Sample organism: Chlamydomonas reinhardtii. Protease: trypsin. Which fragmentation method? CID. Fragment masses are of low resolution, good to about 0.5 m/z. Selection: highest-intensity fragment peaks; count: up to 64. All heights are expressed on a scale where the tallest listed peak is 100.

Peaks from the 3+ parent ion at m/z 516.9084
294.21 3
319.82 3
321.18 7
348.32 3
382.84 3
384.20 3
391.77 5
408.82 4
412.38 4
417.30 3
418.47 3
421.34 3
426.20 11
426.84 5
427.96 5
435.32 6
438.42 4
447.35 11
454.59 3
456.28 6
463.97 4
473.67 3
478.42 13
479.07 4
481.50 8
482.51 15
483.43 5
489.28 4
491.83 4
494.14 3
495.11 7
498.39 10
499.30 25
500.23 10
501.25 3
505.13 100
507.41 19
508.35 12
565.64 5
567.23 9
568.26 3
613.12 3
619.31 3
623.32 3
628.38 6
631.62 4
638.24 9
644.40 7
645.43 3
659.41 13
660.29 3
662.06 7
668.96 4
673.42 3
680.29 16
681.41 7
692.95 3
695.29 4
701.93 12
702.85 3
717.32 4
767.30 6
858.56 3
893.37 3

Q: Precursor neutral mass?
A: The calculation (m/z − 1.00728) × 3 returns 1547.703 Da.

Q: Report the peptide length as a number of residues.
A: Peptide length = 16 residues.

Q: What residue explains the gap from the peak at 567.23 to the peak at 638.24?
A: The separation is 71.01, consistent with alanine (A) at residue mass 71.04.

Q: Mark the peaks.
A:
680.29  y6+
701.93  b15++
426.20  b10-H2O++
447.35  y9-H2O++
567.23  b6+
638.24  b7+
681.41  y6+ iso1
767.30  y7+
695.29  b8+
623.32  y5+
568.26  b6+ iso1
494.14  y4+
294.21  y2+

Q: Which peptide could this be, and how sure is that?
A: AHMAGVAGSSGEEAFK
ID confidence: near certain, 99%
Runners-up: none

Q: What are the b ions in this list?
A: b6, b7, b8 and b15.

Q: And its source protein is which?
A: UBA domain-containing protein (CHLRE_01g030550v5, A0A2K3E6Q3), residues 355 to 370.

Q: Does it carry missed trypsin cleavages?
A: No missed cleavages.